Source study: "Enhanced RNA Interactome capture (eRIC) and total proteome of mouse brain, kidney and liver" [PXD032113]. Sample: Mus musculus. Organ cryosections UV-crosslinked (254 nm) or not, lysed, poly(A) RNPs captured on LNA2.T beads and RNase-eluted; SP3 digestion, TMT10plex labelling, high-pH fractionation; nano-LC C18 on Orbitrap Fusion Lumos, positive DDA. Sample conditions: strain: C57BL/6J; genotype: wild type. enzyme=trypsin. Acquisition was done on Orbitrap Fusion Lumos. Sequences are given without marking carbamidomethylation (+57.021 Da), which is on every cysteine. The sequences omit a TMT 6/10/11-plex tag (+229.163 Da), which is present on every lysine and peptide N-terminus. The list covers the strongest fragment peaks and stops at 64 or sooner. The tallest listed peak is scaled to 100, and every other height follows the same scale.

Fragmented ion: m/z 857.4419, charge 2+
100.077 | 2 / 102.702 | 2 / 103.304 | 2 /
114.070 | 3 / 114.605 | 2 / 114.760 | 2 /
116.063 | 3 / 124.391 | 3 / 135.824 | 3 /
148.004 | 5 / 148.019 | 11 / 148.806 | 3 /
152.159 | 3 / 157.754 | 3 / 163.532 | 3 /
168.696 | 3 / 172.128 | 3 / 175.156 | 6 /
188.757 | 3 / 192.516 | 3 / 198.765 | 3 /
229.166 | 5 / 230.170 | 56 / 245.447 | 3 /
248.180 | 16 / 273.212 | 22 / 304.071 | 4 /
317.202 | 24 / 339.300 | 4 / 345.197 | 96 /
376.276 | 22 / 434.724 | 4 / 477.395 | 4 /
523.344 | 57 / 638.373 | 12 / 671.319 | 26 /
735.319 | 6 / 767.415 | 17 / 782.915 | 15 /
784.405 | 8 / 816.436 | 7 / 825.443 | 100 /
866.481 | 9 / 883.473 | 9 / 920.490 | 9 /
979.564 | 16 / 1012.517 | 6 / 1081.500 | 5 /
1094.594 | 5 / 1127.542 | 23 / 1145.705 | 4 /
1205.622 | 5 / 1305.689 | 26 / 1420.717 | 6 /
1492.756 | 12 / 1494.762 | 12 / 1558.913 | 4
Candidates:
  NM[Oxidation]EDLVEDFK - 0.99
Monoisotopic mass: 1712.8697 Da
Precursor error: -0.3 ppm
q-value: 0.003
Neutral mass: 1712.869 Da
Stretches of unproven order: N1-E3
Identified fragments: 376.276 y1, 523.344 y2, 638.373 y3, 767.415 y4, 866.481 y5, 979.564 y6, 1094.594 y7, 735.319 b4, 1205.622 y8-H2O, 671.319 b4-CH4SO, 784.405 b5-CH4SO, 883.473 b6-CH4SO, 1012.517 b7-CH4SO, 1127.542 b8-CH4SO, 825.443 prec-CH4SO++, 230.170 cleaved tag